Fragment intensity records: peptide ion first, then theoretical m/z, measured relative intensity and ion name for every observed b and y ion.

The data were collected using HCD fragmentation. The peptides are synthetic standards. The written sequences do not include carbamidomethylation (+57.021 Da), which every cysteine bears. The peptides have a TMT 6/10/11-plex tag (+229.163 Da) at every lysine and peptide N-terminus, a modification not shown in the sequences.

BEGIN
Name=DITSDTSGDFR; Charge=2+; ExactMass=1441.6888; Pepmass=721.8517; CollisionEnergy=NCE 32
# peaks
m/z 175.119; height 0.09; ann y1
m/z 322.187; height 1.00; ann y2
m/z 345.197; height 0.16; ann b1
m/z 437.214; height 0.01; ann y3
m/z 458.281; height 0.09; ann b2
m/z 559.329; height 0.07; ann b3
m/z 581.268; height 0.01; ann y5
m/z 646.361; height 0.03; ann b4
m/z 682.315; height 0.26; ann y6
m/z 761.388; height 0.33; ann b5
m/z 797.342; height 0.02; ann y7
m/z 862.436; height 0.04; ann b6
m/z 884.374; height 0.04; ann y8
m/z 949.468; height 0.04; ann b7
m/z 985.422; height 0.08; ann y9
m/z 1006.489; height 0.03; ann b8
m/z 1098.506; height 0.09; ann y10
m/z 1121.516; height 0.67; ann b9
m/z 1268.584; height 0.04; ann b10
END

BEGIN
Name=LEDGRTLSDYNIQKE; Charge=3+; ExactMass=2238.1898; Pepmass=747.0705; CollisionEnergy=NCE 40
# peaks
m/z 148.060; height 0.02; ann y1
m/z 343.254; height 0.22; ann b1
m/z 400.727; height 0.18; ann b5++
m/z 451.251; height 0.05; ann b6++
m/z 472.297; height 0.23; ann b2
m/z 505.318; height 0.44; ann y2
m/z 507.793; height 0.03; ann b7++
m/z 551.309; height 0.04; ann b8++
m/z 587.324; height 0.78; ann b3
m/z 608.822; height 1.00; ann b9++
m/z 633.377; height 0.44; ann y3
m/z 644.345; height 0.09; ann b4
m/z 690.354; height 0.07; ann b10++
m/z 746.461; height 0.27; ann y4
m/z 800.446; height 0.02; ann b5
m/z 803.917; height 0.06; ann b12++
m/z 826.944; height 0.32; ann y12++
m/z 860.504; height 0.14; ann y5
m/z 867.947; height 0.08; ann b13++
m/z 884.457; height 0.21; ann y13++
m/z 948.979; height 0.04; ann y14++
m/z 1023.567; height 0.27; ann y6
m/z 1138.594; height 0.03; ann y7
m/z 1216.637; height 0.10; ann b9
m/z 1225.626; height 0.05; ann y8
m/z 1338.710; height 0.03; ann y9
m/z 1493.743; height 0.03; ann b11
END

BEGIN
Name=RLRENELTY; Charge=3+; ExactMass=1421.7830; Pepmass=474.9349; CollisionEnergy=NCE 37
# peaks
m/z 182.081; height 0.34; ann y1
m/z 193.639; height 0.01; ann b1++
m/z 283.129; height 0.11; ann y2
m/z 328.232; height 0.07; ann b3++
m/z 386.271; height 0.02; ann b1
m/z 392.753; height 0.05; ann b4++
m/z 449.775; height 0.23; ann b5++
m/z 514.296; height 1.00; ann b6++
m/z 570.838; height 0.17; ann b7++
m/z 621.362; height 0.04; ann b8++
m/z 1027.585; height 0.01; ann b6
END

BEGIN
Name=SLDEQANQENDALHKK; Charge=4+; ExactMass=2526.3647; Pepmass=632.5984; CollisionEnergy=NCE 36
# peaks
m/z 290.869; height 0.13; ann y3+++
m/z 367.270; height 0.09; ann y2++
m/z 376.276; height 0.30; ann y1
m/z 430.286; height 0.30; ann b2
m/z 435.800; height 0.52; ann y3++
m/z 492.342; height 0.22; ann y4++
m/z 527.860; height 0.61; ann y5++
m/z 545.313; height 0.83; ann b3
m/z 585.374; height 0.39; ann y6++
m/z 642.395; height 0.91; ann y7++
m/z 674.356; height 1.00; ann b4
m/z 706.917; height 0.61; ann y8++
m/z 770.946; height 0.35; ann y9++
m/z 802.414; height 0.52; ann b5
m/z 827.967; height 0.43; ann y10++
m/z 863.486; height 0.13; ann y11++
m/z 873.452; height 0.35; ann b6
m/z 987.494; height 0.22; ann b7
END

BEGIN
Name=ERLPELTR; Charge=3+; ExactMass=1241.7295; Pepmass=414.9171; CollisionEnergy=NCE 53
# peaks
m/z 175.119; height 1.00; ann y1
m/z 258.161; height 0.64; ann b2++
m/z 276.167; height 0.20; ann y2
m/z 314.703; height 0.04; ann b3++
m/z 359.213; height 0.41; ann b1
m/z 363.229; height 0.02; ann b4++
m/z 389.251; height 0.19; ann y3
m/z 427.750; height 0.03; ann b5++
m/z 515.314; height 0.02; ann b2
m/z 518.293; height 0.10; ann y4
m/z 615.346; height 0.11; ann y5
m/z 728.430; height 0.02; ann y6
END

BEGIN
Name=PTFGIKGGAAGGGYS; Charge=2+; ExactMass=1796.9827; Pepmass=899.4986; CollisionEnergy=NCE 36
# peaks
m/z 428.271; height 0.55; ann b2
m/z 575.339; height 0.36; ann b3
m/z 580.366; height 0.13; ann b7++
m/z 608.876; height 0.46; ann b8++
m/z 632.361; height 0.44; ann b4
m/z 644.395; height 0.75; ann b9++
m/z 679.913; height 0.68; ann b10++
m/z 708.424; height 0.27; ann b11++
m/z 736.935; height 0.50; ann b12++
m/z 745.445; height 0.37; ann b5
m/z 765.446; height 1.00; ann b13++
m/z 846.977; height 0.38; ann b14++
m/z 1053.553; height 0.38; ann y10
m/z 1223.658; height 0.21; ann y12
END

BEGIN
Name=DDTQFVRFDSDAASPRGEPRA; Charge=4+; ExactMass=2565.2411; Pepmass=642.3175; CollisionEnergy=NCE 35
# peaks
m/z 343.209; height 1.00; ann y3
m/z 345.197; height 0.04; ann b1
m/z 391.717; height 0.04; ann y7++
m/z 460.224; height 0.24; ann b2
m/z 470.752; height 0.12; ann y9++
m/z 506.270; height 0.56; ann y10++
m/z 529.273; height 0.08; ann y5
m/z 546.288; height 0.08; ann b7++
m/z 561.272; height 0.04; ann b3
m/z 607.300; height 0.12; ann y12++
m/z 664.813; height 0.04; ann y13++
m/z 669.333; height 0.12; ann y18+++
m/z 677.335; height 0.20; ann b9++
m/z 679.999; height 0.08; ann b16+++
m/z 689.330; height 0.16; ann b4
m/z 699.006; height 0.08; ann b17+++
m/z 703.015; height 0.16; ann y19+++
m/z 738.347; height 0.12; ann y14++
m/z 741.358; height 0.04; ann y20+++
m/z 742.020; height 0.96; ann b18+++
m/z 774.371; height 0.04; ann b19+++
m/z 778.365; height 0.76; ann b11++
m/z 813.883; height 0.20; ann b12++
m/z 836.399; height 0.12; ann b5
m/z 849.402; height 0.12; ann b13++
m/z 892.918; height 0.08; ann b14++
END

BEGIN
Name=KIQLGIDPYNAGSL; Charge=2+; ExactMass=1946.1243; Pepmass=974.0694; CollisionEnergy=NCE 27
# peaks
m/z 219.134; height 0.02; ann y2
m/z 276.155; height 0.01; ann y3
m/z 461.235; height 0.05; ann y5
m/z 587.428; height 0.04; ann b1
m/z 613.897; height 1.00; ann b7++
m/z 662.424; height 0.04; ann b8++
m/z 700.512; height 0.05; ann b2
m/z 721.352; height 0.33; ann y7
m/z 743.955; height 0.14; ann b9++
m/z 800.977; height 0.38; ann b10++
m/z 828.571; height 0.05; ann b3
m/z 836.495; height 0.44; ann b11++
m/z 865.006; height 0.23; ann b12++
m/z 908.522; height 0.20; ann b13++
m/z 941.655; height 0.07; ann b4
m/z 998.676; height 0.04; ann b5
m/z 1006.484; height 0.02; ann y10
m/z 1111.760; height 0.11; ann b6
m/z 1226.787; height 0.36; ann b7
m/z 1486.903; height 0.02; ann b9
END

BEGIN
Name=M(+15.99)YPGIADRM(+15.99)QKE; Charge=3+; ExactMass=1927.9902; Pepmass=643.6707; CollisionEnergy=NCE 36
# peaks
m/z 148.060; height 0.10; ann y1
m/z 377.206; height 0.48; ann b1
m/z 390.710; height 0.10; ann y4++
m/z 468.760; height 1.00; ann y5++
m/z 505.318; height 0.48; ann y2
m/z 526.274; height 0.14; ann y6++
m/z 540.269; height 0.52; ann b2
m/z 561.792; height 0.24; ann y7++
m/z 575.300; height 0.19; ann b8++
m/z 633.377; height 0.57; ann y3
m/z 646.845; height 0.10; ann y9++
m/z 694.343; height 0.57; ann b4
m/z 695.372; height 0.67; ann y10++
m/z 776.903; height 0.19; ann y11++
m/z 780.412; height 0.24; ann y4
m/z 807.427; height 0.29; ann b5
m/z 878.464; height 0.19; ann b6
m/z 993.491; height 0.19; ann b7
END

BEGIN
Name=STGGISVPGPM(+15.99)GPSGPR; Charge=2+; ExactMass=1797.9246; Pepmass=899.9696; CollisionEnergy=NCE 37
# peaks
m/z 175.119; height 0.08; ann y1
m/z 272.172; height 0.08; ann y2
m/z 317.202; height 0.32; ann b1
m/z 329.193; height 0.18; ann y3
m/z 418.250; height 0.18; ann b2
m/z 475.271; height 0.12; ann b3
m/z 513.278; height 0.10; ann y5
m/z 532.293; height 0.40; ann b4
m/z 570.299; height 0.22; ann y6
m/z 645.377; height 0.42; ann b5
m/z 732.409; height 1.00; ann b6
m/z 831.477; height 0.66; ann b7
m/z 871.409; height 0.02; ann y9
m/z 968.462; height 0.16; ann y10
m/z 985.552; height 0.12; ann b9
m/z 1154.562; height 0.02; ann y12
END

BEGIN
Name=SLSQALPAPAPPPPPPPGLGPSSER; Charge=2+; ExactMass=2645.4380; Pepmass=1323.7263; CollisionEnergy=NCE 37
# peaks
m/z 175.119; height 0.04; ann y1
m/z 317.202; height 0.10; ann b1
m/z 430.286; height 0.11; ann b2
m/z 517.318; height 0.13; ann b3
m/z 575.278; height 0.04; ann y5
m/z 595.812; height 0.10; ann y12++
m/z 632.300; height 0.06; ann y6
m/z 644.338; height 0.11; ann y13++
m/z 645.377; height 0.40; ann b4
m/z 692.865; height 0.06; ann y14++
m/z 716.414; height 1.00; ann b5
m/z 741.391; height 0.06; ann y15++
m/z 745.384; height 0.01; ann y7
m/z 829.498; height 0.91; ann b6
m/z 899.458; height 0.05; ann y9
m/z 926.551; height 0.06; ann b7
m/z 996.511; height 0.12; ann y10
m/z 997.588; height 0.23; ann b8
m/z 1093.564; height 0.16; ann y11
m/z 1165.678; height 0.15; ann b10
m/z 1190.616; height 0.15; ann y12
m/z 1262.731; height 0.02; ann b11
m/z 1287.669; height 0.17; ann y13
m/z 1359.783; height 0.01; ann b12
m/z 1384.722; height 0.12; ann y14
m/z 1481.775; height 0.21; ann y15
m/z 1552.812; height 0.01; ann y16
m/z 1649.865; height 0.08; ann y17
m/z 1817.954; height 0.09; ann y19
END

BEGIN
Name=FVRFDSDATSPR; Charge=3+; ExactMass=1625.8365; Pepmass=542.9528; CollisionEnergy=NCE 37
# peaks
m/z 175.119; height 0.33; ann y1
m/z 272.172; height 0.20; ann y2
m/z 316.708; height 0.17; ann b3++
m/z 359.204; height 0.15; ann y3
m/z 377.239; height 0.26; ann b1
m/z 447.755; height 0.93; ann b5++
m/z 460.251; height 0.31; ann y4
m/z 476.307; height 0.29; ann b2
m/z 491.271; height 0.08; ann b6++
m/z 531.289; height 1.00; ann y5
m/z 548.785; height 0.97; ann b7++
m/z 576.276; height 0.05; ann y10++
m/z 584.303; height 0.22; ann b8++
m/z 625.810; height 0.31; ann y11++
m/z 634.827; height 0.25; ann b9++
m/z 646.315; height 0.29; ann y6
m/z 678.343; height 0.29; ann b10++
m/z 726.870; height 0.08; ann b11++
m/z 733.348; height 0.81; ann y7
m/z 848.374; height 0.25; ann y8
m/z 995.443; height 0.20; ann y9
m/z 1096.562; height 0.09; ann b7
m/z 1167.600; height 0.03; ann b8
m/z 1268.647; height 0.03; ann b9
END